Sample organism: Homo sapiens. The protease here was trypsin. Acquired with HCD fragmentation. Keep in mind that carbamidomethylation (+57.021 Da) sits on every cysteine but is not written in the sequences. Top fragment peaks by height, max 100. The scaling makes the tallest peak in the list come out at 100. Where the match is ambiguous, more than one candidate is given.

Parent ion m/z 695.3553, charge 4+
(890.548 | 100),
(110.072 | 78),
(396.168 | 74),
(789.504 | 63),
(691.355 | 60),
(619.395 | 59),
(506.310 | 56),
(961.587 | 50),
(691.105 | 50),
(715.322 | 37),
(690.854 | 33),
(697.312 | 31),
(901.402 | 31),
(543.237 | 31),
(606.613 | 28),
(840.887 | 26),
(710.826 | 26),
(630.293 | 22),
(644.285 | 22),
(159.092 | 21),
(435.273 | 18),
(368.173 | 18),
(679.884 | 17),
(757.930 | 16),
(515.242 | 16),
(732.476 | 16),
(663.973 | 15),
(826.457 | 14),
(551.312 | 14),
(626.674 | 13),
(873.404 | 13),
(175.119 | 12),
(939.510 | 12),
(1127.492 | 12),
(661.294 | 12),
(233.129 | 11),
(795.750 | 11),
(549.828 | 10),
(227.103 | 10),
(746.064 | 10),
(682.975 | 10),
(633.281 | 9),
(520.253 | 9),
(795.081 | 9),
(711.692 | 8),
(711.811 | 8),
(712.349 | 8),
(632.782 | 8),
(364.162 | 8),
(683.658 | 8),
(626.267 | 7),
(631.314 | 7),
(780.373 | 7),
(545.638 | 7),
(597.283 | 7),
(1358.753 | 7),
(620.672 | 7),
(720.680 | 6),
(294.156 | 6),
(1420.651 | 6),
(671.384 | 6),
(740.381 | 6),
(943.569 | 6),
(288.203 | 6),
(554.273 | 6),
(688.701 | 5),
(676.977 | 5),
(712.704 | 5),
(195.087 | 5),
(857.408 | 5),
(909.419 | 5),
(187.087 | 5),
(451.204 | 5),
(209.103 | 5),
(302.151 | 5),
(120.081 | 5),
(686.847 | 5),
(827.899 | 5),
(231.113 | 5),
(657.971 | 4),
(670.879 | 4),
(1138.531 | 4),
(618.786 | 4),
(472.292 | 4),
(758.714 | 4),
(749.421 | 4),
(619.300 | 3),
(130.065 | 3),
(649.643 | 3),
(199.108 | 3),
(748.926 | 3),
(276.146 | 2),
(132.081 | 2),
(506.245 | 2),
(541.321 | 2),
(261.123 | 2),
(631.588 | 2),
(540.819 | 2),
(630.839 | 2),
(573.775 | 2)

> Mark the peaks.
- y8, 890.548
- imm(H), 110.072
- b3, 396.168
- y7, 789.504
- parent-NH3++++ isotope, 691.355
- y5, 619.395
- y4, 506.310
- y9, 961.587
- parent-NH3++++, 691.105
- b6, 715.322
- parent-H2O++++, 690.854
- b6-H2O, 697.312
- b7, 901.402
- b4, 543.237
- b15+++, 606.613
- b14++, 840.887
- b12++, 710.826
- b16+++, 630.293
- b5, 644.285
- imm(W), 159.092
- y3, 435.273
- a3, 368.173
- y12++, 679.884
- y14++, 757.930
- a4, 515.242
- y6, 732.476
- b17+++, 663.973
- y15++, 826.457
- y15+++, 551.312
- y17+++, 626.674
- a7, 873.404
- y1, 175.119
- y17++, 939.510
- b9, 1127.492
- b11++, 661.294
- int PY-CO, 233.129
- y10++, 549.828
- int PE, 227.103
- y20+++, 746.064
- b18+++, 682.975
- b10++ isotope, 633.281
- int PEHGV, 520.253
- y21+++, 795.081
- b10++, 632.782
- int PEH, 364.162
- b5-H2O, 626.267
- y12, 1358.753
- b19+++, 720.680
- int HGV, 294.156
- b12, 1420.651
- y12-H2O++ isotope, 671.384
- y9-H2O, 943.569
- y2, 288.203
- y18+++, 688.701
- int HG, 195.087
- b15++, 909.419
- b7++, 451.204
- int HA, 209.103
- imm(F), 120.081
- a2, 231.113
- y12-H2O++, 670.879
- y9-H2O++, 472.292
- y14-NH3++, 749.421
- int PE-CO, 199.108
- y14-H2O++, 748.926
- int FTAW, 506.245
- y10-H2O++ isotope, 541.321
- int PY, 261.123
- y10-H2O++, 540.819

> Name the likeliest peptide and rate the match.
[Gln->pyro-Glu]-QFHFTAWPEHGVPYHATGLLAFIR
Assignment confidence: 99%
Also possible: none

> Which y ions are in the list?
y1, y2, y3, y4, y5, y6, y7, y8, y9, y10, y12, y14, y15, y17, y18, y20 and y21.

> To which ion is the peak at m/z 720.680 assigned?
At m/z 720.680 the ion is b19+++, which denotes the first 19 residues (QFHFTAWPEHGVPYHATGL), charge 3+.